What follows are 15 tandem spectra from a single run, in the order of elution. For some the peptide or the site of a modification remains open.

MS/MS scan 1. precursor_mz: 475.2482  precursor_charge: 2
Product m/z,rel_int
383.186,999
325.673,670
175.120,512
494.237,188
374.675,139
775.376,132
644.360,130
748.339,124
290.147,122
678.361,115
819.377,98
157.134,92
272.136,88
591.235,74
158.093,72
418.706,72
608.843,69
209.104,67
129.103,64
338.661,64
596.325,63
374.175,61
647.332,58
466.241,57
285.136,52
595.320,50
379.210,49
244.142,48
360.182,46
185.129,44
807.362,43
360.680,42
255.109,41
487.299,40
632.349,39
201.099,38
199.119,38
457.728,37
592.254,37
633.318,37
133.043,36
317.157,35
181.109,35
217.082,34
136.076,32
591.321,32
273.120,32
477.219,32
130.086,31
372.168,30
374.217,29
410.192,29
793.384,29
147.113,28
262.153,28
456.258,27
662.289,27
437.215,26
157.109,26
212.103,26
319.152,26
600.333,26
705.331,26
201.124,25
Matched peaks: y_1 +R at 175.120, y_2 +D at 290.147, y_3 +F at 437.215, y_4 +G at 494.237, y_5++ +R at 325.673, y_6++ +D at 383.186, y_7++ +A at 418.706, b_2 +LA at 185.129, b_4 +DR at 456.258, b_7 +GFD at 775.376, y_1-H2O at 157.109, y_1-NH3 at 158.093, y_2-H2O at 272.136, y_2-NH3 at 273.120, y_5-NH3 at 633.318, y_5-NH3++ at 317.157, y_6-NH3 at 748.339, y_6-NH3++ at 374.675, y_7-NH3 at 819.377, y_7-NH3++ at 410.192, a_2 at 157.134, p-H2O++ at 466.241
Call: LADRGFDR
Assignment confidence: 99%
Could also be: nothing close
Elemental formula: C40H64N14O13 | Termini: one end was not made by the enzyme | Order not shown by the fragments: none

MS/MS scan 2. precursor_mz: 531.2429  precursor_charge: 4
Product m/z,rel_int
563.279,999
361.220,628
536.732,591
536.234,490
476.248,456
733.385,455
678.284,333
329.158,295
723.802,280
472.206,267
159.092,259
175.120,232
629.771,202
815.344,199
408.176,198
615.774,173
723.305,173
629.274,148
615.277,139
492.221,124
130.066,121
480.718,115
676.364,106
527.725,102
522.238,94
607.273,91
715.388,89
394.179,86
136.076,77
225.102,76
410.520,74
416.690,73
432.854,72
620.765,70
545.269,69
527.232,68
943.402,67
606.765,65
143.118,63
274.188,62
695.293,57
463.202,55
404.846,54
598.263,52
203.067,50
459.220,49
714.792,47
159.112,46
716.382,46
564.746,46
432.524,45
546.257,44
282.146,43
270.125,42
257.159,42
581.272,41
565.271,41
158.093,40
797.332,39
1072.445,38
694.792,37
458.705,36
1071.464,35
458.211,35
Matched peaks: y_1 +R at 175.120, y_2 +V at 274.188, y_3 +S at 361.220, y_4 +D at 476.248, y_5 +S at 563.279, y_5++ at 282.146, y_6 +L at 676.364, y_7 +G at 733.385, b_3 +RGD at 329.158, b_4 +Y at 492.221, b_6 +AD at 678.284, b_7 +H at 815.344, b_7++ at 408.176, b_8 +Q at 943.402, b_8++ at 472.206, b_9 +Q(deam) at 1072.445, b_9++ at 536.732, b_10++ +W at 629.771, b_11++ +M at 695.293, b_12++ +G at 723.802, y_1-NH3 at 158.093, y_2-NH3 at 257.159, y_4-NH3 at 459.220, y_5-H2O at 545.269, y_5-NH3 at 546.257, y_10-H2O++ at 581.272, b_7-H2O at 797.332, b_8-H2O++ at 463.202, b_9-H2O++ at 527.725, b_10-H2O++ at 620.765, b_12-H2O++ at 714.792, int SD at 203.067, Y immonium at 136.076, W immonium at 159.092
Call: RGDYADHQQ(deam)WMGLSDSVR
Assignment confidence: 45%
Could also be: RGDYADHQQWMGLSDSVR via the M+1 peak (confidence 40%); none of these (confidence 15%)
Either deamidation, or the instrument picked a heavier isotope.

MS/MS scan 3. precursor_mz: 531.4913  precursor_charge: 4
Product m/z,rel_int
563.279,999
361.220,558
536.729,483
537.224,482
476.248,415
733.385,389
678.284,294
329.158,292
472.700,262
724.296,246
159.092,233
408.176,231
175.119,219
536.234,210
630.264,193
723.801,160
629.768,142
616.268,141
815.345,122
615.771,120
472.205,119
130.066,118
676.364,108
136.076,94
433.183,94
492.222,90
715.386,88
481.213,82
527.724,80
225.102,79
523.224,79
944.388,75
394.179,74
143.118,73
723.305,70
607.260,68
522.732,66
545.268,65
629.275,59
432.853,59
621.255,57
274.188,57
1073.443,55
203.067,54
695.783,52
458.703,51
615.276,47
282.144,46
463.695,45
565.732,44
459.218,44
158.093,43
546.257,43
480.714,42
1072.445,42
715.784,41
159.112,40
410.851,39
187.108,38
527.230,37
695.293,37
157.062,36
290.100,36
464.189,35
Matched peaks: y_1 +R at 175.119, y_2 +V at 274.188, y_3 +S at 361.220, y_4 +D at 476.248, y_5 +S at 563.279, y_5++ at 282.144, y_6 +L at 676.364, y_7 +G at 733.385, b_3 +RGD at 329.158, b_4 +Y at 492.222, b_6 +AD at 678.284, b_7 +H at 815.345, b_7++ at 408.176, b_8 +Q(deam) at 944.388, b_8++ at 472.700, b_9 +Q at 1072.445, b_9++ at 536.729, b_10++ +W at 629.768, b_11++ +M at 695.293, b_12++ +G at 723.801, y_1-NH3 at 158.093, y_4-NH3 at 459.218, y_5-H2O at 545.268, y_5-NH3 at 546.257, b_8-H2O++ at 463.695, b_8-NH3++ at 464.189, b_9-H2O++ at 527.724, b_10-NH3++ at 621.255, int SV-CO at 159.112, int SV at 187.108, int SD at 203.067, int SDS at 290.100, Y immonium at 136.076, W immonium at 159.092, b_12++ 13C at 724.296, b_9 13C at 1073.443
Call: RGDYADHQ(deam)QWMGLSDSVR via the M+1 peak
Assignment confidence: 80%
Could also be: RGDYADHQQ(deam)WMGLSDSVR via the M+1 peak (confidence 10%)

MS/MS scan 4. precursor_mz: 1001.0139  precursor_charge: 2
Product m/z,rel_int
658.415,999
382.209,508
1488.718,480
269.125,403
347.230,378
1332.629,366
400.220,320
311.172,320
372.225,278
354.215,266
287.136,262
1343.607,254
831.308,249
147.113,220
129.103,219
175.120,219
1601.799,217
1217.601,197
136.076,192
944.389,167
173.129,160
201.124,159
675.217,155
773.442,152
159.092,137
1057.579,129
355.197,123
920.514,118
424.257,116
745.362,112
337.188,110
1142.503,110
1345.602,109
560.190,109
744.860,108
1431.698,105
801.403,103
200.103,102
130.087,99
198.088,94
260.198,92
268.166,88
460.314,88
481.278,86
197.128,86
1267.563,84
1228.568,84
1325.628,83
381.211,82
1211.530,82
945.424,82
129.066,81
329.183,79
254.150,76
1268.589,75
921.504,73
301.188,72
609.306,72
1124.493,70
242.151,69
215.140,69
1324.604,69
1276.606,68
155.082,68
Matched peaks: y_1 +K at 147.113, y_2 +L at 260.198, y_3 +S at 347.230, y_4 +I at 460.314, y_6 +PT at 658.415, y_7 +D at 773.442, y_8 +F at 920.514, y_9 +H at 1057.579, y_10 +C(cam) at 1217.601, y_10++ at 609.306, y_11 +N(deam) at 1332.629, y_12 +V at 1431.698, y_13 +G at 1488.718, y_13++ at 744.860, y_14 +I at 1601.799, y_14++ at 801.403, b_2 +AG at 129.066, b_3 +A at 200.103, b_4 +S at 287.136, b_5 +I at 400.220, b_13 at 1343.607, y_1-H2O at 129.103, y_1-NH3 at 130.087, b_4-H2O at 269.125, b_5-H2O at 382.209, a_5 at 372.225, int SI-CO at 173.129, int TI-H2O at 197.128, int SI at 201.124, int TI at 215.140, int GASI at 329.183, int N(deam)C(cam)HF at 560.190, y_13++ 13C at 745.362
Call: AGASIIGVN(deam)C(cam)HFDPTISLK
Assignment confidence: 99%
Could also be: nothing close
Elemental formula: C88H141N23O28S | Order not shown by the fragments: A1-G2, P14-T15

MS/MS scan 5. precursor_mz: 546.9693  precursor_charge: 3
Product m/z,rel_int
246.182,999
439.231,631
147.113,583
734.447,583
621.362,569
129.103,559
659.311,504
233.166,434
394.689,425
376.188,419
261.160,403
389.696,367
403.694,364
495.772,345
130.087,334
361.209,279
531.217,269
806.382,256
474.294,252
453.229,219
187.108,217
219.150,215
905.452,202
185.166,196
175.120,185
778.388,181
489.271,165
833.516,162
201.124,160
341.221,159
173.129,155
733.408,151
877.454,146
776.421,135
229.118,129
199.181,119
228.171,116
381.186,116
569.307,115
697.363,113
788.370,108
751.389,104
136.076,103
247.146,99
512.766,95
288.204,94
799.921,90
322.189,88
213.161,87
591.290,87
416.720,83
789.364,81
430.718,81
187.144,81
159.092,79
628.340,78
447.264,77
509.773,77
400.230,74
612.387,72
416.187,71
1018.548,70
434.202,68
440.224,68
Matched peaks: y_1 +K at 147.113, y_2 +V at 246.182, y_3 +D at 361.209, y_4 +L at 474.294, y_5 +F at 621.362, y_6 +I at 734.447, y_7 +V at 833.516, b_3 +(cam)-SDR at 416.187, b_4 +D at 531.217, b_5 +K at 659.311, b_6 +F at 806.382, b_6++ at 403.694, b_7 +V at 905.452, b_7++ at 453.229, b_8++ +I at 509.773, b_11++ +FLD at 697.363, y_1-H2O at 129.103, y_1-NH3 at 130.087, y_2-H2O at 228.171, b_6-H2O at 788.370, b_6-H2O++ at 394.689, a_6 at 778.388, a_7 at 877.454, int VI-CO at 185.166, int LD-CO at 201.124, int VI at 213.161, int FV-CO at 219.150, int LD at 229.118, int IF-CO at 233.166, int FV at 247.146, int IF at 261.160, int FLD at 376.188, int RDK at 400.230, int IFLD at 489.271
Call: (cam)-SDRDKFVIFLDVK
Assignment confidence: 55%
Could also be: SD(cam)RDKFVIFLDVK (confidence 15%); none of these (confidence 30%)
The doubt is over which residue is modified.

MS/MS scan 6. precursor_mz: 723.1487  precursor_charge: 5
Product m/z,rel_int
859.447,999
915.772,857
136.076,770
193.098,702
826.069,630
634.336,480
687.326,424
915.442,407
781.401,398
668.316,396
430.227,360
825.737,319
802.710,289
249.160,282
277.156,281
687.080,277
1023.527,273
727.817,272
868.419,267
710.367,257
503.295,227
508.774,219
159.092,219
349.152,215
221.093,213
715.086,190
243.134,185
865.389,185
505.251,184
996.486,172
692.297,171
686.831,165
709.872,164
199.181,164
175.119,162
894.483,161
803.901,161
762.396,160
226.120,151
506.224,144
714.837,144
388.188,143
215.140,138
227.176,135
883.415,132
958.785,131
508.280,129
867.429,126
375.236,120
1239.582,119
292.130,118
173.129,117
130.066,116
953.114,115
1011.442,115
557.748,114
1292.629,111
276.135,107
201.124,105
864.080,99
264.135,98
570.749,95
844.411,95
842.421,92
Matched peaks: y_1 +R at 175.119, y_8++ at 508.280, y_12++ at 710.367, y_19+++ at 825.737, y_20+++ +D at 864.080, y_22+++ +PG at 915.442, b_2 +GY at 221.093, b_3 +Q at 349.152, b_7 at 867.429, a_2 at 193.098, int GAF at 276.135, Y immonium at 136.076, W immonium at 159.092, y_19+++ 13C at 826.069, y_22+++ 13C at 915.772
Call: GYQYLLEPGDFRHWNEWGAFQ(deam)PQMQSLRR via the M+1 peak
Assignment confidence: 30%
Could also be: GYQYLLEPGDFRHWNEWGAFQPQ(deam)MQSLRR via the M+1 peak (confidence 20%); GYQYLLEPGDFRHWNEWGAFQ(deam)PQ(deam)MQSLRR (confidence 10%); GYQYLLEPGDFRHWNEWGAFQ(deam)PQMQ(deam)SLRR (confidence 10%); none of these (confidence 30%)

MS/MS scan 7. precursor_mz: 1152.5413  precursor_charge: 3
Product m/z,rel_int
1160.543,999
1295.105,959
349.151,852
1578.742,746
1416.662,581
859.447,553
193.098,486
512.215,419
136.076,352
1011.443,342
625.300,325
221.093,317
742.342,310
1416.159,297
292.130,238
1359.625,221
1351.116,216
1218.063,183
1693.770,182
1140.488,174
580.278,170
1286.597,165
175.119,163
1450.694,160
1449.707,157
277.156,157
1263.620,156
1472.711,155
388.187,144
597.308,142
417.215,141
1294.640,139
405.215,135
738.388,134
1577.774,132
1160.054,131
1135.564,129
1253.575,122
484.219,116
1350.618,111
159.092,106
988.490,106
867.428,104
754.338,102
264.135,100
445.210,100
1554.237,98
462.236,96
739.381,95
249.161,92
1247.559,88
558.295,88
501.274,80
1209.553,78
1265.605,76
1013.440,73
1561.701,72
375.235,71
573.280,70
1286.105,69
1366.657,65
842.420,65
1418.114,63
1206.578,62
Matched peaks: y_1 +R at 175.119, y_3 +SL at 375.235, y_7 at 859.447, y_8 +Q(deam) at 988.490, y_9 +F at 1135.564, y_11 +GA at 1263.620, y_12 +W at 1449.707, y_13 +E at 1578.742, y_14 +N(deam) at 1693.770, y_18++ at 1160.543, y_19++ +D at 1218.063, y_21++ +PG at 1295.105, y_22++ +E at 1359.625, y_23++ +L at 1416.159, y_24++ +L at 1472.711, y_25++ +Y at 1554.237, b_2 +GY at 221.093, b_3 +Q at 349.151, b_4 +Y at 512.215, b_5 +L at 625.300, b_6 +L at 738.388, b_7 +E at 867.428, y_7-NH3 at 842.420, y_13-NH3 at 1561.701, y_19-NH3++ at 1209.553, y_21-H2O++ at 1286.105, y_21-NH3++ at 1286.597, y_22-H2O++ at 1350.618, y_22-NH3++ at 1351.116, a_2 at 193.098, a_4 at 484.219, a_5 at 597.308, int YL-CO at 249.161, int YQ-CO at 264.135, int YL at 277.156, int YQ at 292.130, int QYL at 405.215, int AFQ(deam)P at 445.210, int PGDFR at 573.280, Y immonium at 136.076, W immonium at 159.092, y_23++ 13C at 1416.662
Call: GYQYLLEPGDFRHWN(deam)EWGAFQ(deam)PQMQSLR
Assignment confidence: 98%
Could also be: nothing close
Elemental formula: C159H219N41O45S | Order not shown by the fragments: G1-Y2, P8-G9, F11-W14, G18-A19, P22-Q25, S26-L27

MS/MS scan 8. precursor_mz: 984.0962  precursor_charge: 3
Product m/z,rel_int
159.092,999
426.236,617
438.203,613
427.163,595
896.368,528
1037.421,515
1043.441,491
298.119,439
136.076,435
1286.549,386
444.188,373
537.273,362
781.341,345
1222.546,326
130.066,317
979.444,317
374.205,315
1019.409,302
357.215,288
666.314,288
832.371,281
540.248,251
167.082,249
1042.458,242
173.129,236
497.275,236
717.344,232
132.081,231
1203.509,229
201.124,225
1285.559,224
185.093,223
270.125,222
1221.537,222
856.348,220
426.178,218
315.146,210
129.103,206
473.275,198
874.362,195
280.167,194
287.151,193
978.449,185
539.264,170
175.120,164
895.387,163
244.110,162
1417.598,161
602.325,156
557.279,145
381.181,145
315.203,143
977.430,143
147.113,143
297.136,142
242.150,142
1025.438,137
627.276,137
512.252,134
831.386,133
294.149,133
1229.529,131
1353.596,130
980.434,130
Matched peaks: y_1 +K at 147.113, y_2 +M(ox) at 294.149, y_3 +S at 381.181, y_4 +G at 438.203, y_5 +V at 537.273, y_6 +E at 666.314, y_7 +N(deam) at 781.341, y_8 +N(deam) at 896.368, y_9 +F at 1043.441, y_10 +W at 1229.529, y_11 +G at 1286.549, y_12 +M at 1417.598, b_2 +QW at 315.146, b_3 +E at 444.188, b_4 +I at 557.279, b_7 +SDD at 874.362, b_8 +Y at 1037.421, y_1-H2O at 129.103, y_4-CH4SO at 374.205, y_5-CH4SO at 473.275, y_7-CH4SO at 717.344, y_8-CH4SO at 832.371, y_9-CH4SO at 979.444, y_9-H2O at 1025.438, y_11-CH4SO at 1222.546, b_2-H2O at 297.136, b_2-NH3 at 298.119, b_3-H2O at 426.178, b_3-NH3 at 427.163, b_4-H2O at 539.264, b_4-NH3 at 540.248, b_5-NH3 at 627.276, b_7-H2O at 856.348, b_8-H2O at 1019.409, b_10-H2O at 1203.509, a_2 at 287.151, int PS-H2O at 167.082, int IS-CO at 173.129, int PS at 185.093, int IS at 201.124, int LQ at 242.150, int GW at 244.110, int PSLQ at 426.236, int PSLQA at 497.275, Y immonium at 136.076, W immonium at 159.092
Call: QWEISDDYPSLQAMGWFN(deam)N(deam)EVGSM(ox)K
Assignment confidence: 98%
Could also be: nothing close
Elemental formula: C130H184N30O45S2 | Order not shown by the fragments: Q1-W2, S5-D7, P9-A13

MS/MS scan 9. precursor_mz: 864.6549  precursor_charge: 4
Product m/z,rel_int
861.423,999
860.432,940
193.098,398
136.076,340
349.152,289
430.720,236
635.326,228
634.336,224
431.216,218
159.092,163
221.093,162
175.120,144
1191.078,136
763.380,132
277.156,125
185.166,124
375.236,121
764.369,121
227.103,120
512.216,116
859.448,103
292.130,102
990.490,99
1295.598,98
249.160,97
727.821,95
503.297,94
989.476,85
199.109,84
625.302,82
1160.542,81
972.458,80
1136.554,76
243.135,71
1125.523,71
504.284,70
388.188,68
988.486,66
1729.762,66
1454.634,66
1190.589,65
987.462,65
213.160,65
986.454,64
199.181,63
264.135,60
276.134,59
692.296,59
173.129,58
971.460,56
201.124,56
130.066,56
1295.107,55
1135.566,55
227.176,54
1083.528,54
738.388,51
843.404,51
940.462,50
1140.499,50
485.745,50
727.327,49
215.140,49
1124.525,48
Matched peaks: y_1 +R at 175.120, y_3 +SL at 375.236, y_4 +Q at 503.297, y_5 +M at 634.336, y_6 +Q(deam) at 763.380, y_7 +P at 860.432, y_7++ at 430.720, y_8 +Q at 988.486, y_9 +F at 1135.566, y_18++ at 1160.542, y_21++ +PGD at 1295.107, b_2 +GY at 221.093, b_3 +Q at 349.152, b_4 +Y at 512.216, b_5 +L at 625.302, b_6 +L at 738.388, y_7-NH3 at 843.404, y_8-NH3 at 971.460, y_8-H2O++ at 485.745, a_2 at 193.098, int SL-CO at 173.129, int EP-CO at 199.109, int LL-CO at 199.181, int SL at 201.124, int LE-CO at 215.140, int EP at 227.103, int LL at 227.176, int LE at 243.135, int YL-CO at 249.160, int YQ-CO at 264.135, int FQ at 276.134, int YL at 277.156, int YQ at 292.130, Y immonium at 136.076, W immonium at 159.092, y_21++ 13C at 1295.598
Call: GYQYLLEPGDFRHWN(deam)EWGAFQPQ(deam)MQSLR
Assignment confidence: 50%
Could also be: GYQYLLEPGDFRHWNEWGAFQ(deam)PQ(deam)MQSLR (confidence 15%); GYQYLLEPGDFRHWN(deam)EWGAFQPQMQ(deam)SLR (confidence 15%); GYQYLLEPGDFRHWNEWGAFQ(deam)PQMQ(deam)SLR (confidence 5%)
The doubt is over which residue is modified.

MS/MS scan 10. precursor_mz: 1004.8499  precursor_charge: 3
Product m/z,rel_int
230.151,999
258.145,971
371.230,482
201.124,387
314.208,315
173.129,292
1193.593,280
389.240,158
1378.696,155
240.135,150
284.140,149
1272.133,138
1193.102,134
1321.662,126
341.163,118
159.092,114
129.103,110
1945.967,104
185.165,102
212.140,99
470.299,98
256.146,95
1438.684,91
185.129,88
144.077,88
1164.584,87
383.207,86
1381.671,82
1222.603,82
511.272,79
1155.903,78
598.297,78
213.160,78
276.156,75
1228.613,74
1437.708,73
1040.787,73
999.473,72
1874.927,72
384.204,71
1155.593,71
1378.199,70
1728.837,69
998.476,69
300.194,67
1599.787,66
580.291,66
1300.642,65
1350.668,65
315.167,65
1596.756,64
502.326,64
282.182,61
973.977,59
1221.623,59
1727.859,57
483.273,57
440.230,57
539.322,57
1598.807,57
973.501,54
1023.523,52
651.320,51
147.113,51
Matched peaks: none made
Call: no reliable match

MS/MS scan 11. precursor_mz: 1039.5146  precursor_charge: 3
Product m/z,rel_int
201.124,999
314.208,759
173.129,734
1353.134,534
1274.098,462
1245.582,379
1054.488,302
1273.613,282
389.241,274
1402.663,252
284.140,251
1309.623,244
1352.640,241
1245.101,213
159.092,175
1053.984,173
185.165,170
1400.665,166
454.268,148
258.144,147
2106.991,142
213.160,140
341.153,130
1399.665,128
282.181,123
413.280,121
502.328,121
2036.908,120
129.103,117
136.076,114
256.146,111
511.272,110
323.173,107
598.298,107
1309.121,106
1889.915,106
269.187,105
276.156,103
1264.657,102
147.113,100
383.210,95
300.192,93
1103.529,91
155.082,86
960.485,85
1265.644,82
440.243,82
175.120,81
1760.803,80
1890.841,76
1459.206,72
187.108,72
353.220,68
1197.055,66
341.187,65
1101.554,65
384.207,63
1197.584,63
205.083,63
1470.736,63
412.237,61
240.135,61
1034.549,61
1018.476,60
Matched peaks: y_1 +K at 147.113, y_2 +E at 276.156, y_21++ at 1245.582, b_2 +SL at 201.124, b_3 +L at 314.208, y_1-H2O at 129.103, y_2-H2O at 258.144, a_2 at 173.129
Call: SLLSILQRSSESELC(cam)IETPKLTTSEEK and a calcium ion in place of two protons (+37.947 Da), position not fixed by the fragments
Assignment confidence: 40%
Could also be: none of these (confidence 60%)

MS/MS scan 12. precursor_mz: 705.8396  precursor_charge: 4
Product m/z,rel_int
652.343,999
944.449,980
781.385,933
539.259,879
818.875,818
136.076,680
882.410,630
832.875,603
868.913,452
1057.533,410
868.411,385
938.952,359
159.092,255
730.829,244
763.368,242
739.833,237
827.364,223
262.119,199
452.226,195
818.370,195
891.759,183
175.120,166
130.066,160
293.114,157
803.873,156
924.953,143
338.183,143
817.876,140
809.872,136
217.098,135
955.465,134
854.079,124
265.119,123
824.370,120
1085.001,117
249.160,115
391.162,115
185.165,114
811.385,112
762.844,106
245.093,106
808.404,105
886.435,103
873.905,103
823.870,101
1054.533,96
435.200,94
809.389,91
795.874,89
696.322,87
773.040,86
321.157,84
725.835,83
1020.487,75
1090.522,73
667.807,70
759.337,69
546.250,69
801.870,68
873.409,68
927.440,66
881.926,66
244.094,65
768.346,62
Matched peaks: y_1 +R at 175.120, y_2 +Y at 338.183, y_3 +N at 452.226, y_4 +S at 539.259, y_5 +L at 652.343, y_6 +E at 781.385, y_7 +Y at 944.449, y_8 +L at 1057.533, y_13++ at 827.364, y_18++ at 1090.522, y_19+++ +H at 773.040, y_22+++ +NEI at 891.759, b_2 +FN at 262.119, b_3 +E at 391.162, b_5++ +IH at 321.157, b_8 +SLN at 955.465, b_9 +V at 1054.533, b_11++ +LE(ca) at 667.807, b_12++ +G at 696.322, b_13++ +S at 739.833, b_14++ +W at 832.875, b_15++ +V at 882.410, b_16++ +L at 938.952, b_17++ +Y at 1020.487, b_18++ +E at 1085.001, y_3-NH3 at 435.200, y_6-H2O at 763.368, b_2-NH3 at 245.093, b_13-H2O++ at 730.829, b_14-H2O++ at 823.870, b_15-H2O++ at 873.409, int NE at 244.094, int YE-CO at 265.119, int YE at 293.114, Y immonium at 136.076, W immonium at 159.092, b_14-H2O++ 13C at 824.370, b_15-H2O++ 13C at 873.905
Call: FNEIHSLNVLEGSWVLYELSNYR and a calcium ion in place of two protons (+37.947 Da), position not fixed by the fragments
Assignment confidence: 90%
Could also be: nothing close

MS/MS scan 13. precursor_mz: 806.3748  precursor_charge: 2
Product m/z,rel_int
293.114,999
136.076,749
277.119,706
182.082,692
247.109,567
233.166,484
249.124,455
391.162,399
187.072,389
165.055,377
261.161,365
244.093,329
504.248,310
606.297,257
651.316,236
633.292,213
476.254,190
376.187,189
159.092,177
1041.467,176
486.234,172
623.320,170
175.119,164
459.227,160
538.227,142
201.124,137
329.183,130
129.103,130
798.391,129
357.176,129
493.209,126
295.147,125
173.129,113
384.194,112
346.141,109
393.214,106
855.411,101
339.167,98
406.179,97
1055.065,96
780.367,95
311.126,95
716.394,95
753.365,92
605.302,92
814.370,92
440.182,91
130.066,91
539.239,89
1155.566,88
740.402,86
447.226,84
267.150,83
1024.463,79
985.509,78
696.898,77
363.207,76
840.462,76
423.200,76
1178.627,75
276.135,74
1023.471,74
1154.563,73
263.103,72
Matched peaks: y_1 +Y at 182.082, y_2 +E at 311.126, y_7 at 814.370, b_2 +LF at 261.161, b_3 +D at 376.187, b_4 +Q at 504.248, b_5 +F at 651.316, b_6 +F at 798.391, b_7 +G at 855.411, b_9 +EG at 1041.467, b_10 +L at 1154.563, y_2-H2O at 293.114, y_3-H2O at 440.182, b_4-H2O at 486.234, b_5-H2O at 633.292, b_6-H2O at 780.367, b_9-H2O at 1023.471, a_2 at 233.166, a_4 at 476.254, a_5 at 623.320, int GE at 187.072, int DQ at 244.093, int FE-CO at 249.124, int FD at 263.103, int FF-CO at 267.150, int QF at 276.135, int FE at 277.119, int FF at 295.147, int GEGL at 357.176, int FDQ at 391.162, int EGLF at 447.226, Y immonium at 136.076, b_10 13C at 1155.566
Call: LFDQFFGEGLFEY
Assignment confidence: 99%
Could also be: nothing close
Elemental formula: C80H102N14O22 | Termini: one end was not made by the enzyme | Order not shown by the fragments: L1-F2, E8-G9

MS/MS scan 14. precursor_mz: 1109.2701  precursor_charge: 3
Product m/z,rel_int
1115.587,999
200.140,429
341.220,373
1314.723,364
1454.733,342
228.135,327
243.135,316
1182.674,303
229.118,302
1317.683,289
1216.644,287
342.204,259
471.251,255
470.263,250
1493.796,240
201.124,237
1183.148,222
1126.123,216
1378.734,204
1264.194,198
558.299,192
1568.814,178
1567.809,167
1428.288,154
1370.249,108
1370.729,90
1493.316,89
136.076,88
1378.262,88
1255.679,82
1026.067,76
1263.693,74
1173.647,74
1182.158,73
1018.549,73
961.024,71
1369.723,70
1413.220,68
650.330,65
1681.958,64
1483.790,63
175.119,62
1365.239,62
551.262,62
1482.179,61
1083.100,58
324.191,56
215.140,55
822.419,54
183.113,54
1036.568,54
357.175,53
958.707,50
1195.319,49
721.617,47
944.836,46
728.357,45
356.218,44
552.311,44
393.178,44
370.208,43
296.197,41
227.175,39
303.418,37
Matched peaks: y_1 +R at 175.119, y_5 at 551.262, y_6 +V at 650.330, y_10 at 1018.549, y_11 +P at 1115.587, y_11++ at 558.299, y_12 +T at 1216.644, y_13 +T at 1317.683, y_14 +H at 1454.733, y_15 +I at 1567.809, y_19++ at 1026.067, y_21++ +SI at 1126.123, y_22++ +I at 1182.674, y_23++ +Y at 1264.194, y_24++ +T at 1314.723, y_25++ +Q at 1378.734, y_26++ +V at 1428.288, b_2 +NL at 228.135, b_3 +L at 341.220, b_4 +E at 470.263, y_22-H2O++ at 1173.647, y_23-NH3++ at 1255.679, y_25-H2O++ at 1369.723, y_25-NH3++ at 1370.249, y_27-H2O++ at 1483.790, b_3-NH3 at 324.191, b_5-NH3 at 552.311, b_12-NH3 at 1370.729, a_2 at 200.140, int IS-H2O at 183.113, int IS at 201.124, int LE-CO at 215.140, int LL at 227.175, int EV at 229.118, int LE at 243.135, int LEV at 342.204, int LLE at 356.218, int EVQ at 357.175, int QTY at 393.178, Y immonium at 136.076, y_15 13C at 1568.814
Call: NLLEVQTYISILQ(deam)QIIHTTPPASIVTSGMR via the M+1 peak
Assignment confidence: 85%
Could also be: none of these (confidence 15%)
Elemental formula: C148H246N38O46S | Order not shown by the fragments: N1-L2, S10-I11, L12-I15, P21-I24, T26-M29

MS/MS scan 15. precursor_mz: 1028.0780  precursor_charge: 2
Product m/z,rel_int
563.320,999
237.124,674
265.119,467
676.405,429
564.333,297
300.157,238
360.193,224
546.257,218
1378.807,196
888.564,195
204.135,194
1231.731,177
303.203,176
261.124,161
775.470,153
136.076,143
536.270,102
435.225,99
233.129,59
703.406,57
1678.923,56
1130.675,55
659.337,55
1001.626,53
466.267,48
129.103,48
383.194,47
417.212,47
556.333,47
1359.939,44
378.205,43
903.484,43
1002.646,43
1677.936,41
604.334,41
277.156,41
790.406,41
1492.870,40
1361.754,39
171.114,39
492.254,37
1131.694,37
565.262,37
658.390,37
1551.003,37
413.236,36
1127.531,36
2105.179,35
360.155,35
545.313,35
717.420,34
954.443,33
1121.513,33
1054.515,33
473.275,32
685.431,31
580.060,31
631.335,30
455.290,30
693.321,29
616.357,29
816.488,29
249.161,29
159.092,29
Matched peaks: y_2 +GK at 204.135, y_3 +V at 303.203, y_4 +Y at 466.267, y_5 +P at 563.320, y_6 +L at 676.405, y_7 +V at 775.470, y_8 +L at 888.564, y_9 +I at 1001.626, y_10 +Q(deam) at 1130.675, y_11 +T at 1231.731, y_12 +F at 1378.807, y_15 +GEI at 1677.936, b_2 +TY at 265.119, b_3 +I at 378.205, b_4 +G at 435.225, b_9 at 1054.515, y_1-H2O at 129.103, b_3-H2O at 360.193, b_4-H2O at 417.212, b_5-H2O at 546.257, b_6-H2O at 659.337, b_12-H2O at 1361.754, a_2 at 237.124, int IG at 171.114, int PY-CO at 233.129, int YI-CO at 249.161, int PY at 261.124, int YI at 277.156, int IGE at 300.157, int Q(deam)ILV at 455.290, int VLPY at 473.275, Y immonium at 136.076
Call: TYIGEIFTQ(deam)ILVLPYVGK
Assignment confidence: 99%
Could also be: nothing close
Elemental formula: C100H155N19O27 | Order not shown by the fragments: T1-Y2, E5-I6, G17-K18

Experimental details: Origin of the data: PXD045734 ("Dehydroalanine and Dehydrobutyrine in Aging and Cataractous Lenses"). Material from Homo sapiens was analysed. Sample conditions: material: lens fiber cells; extract: urea-insoluble fraction; lens region: inner nucleus. Enzyme: trypsin. Instrument: Q Exactive; fragmentation: HCD.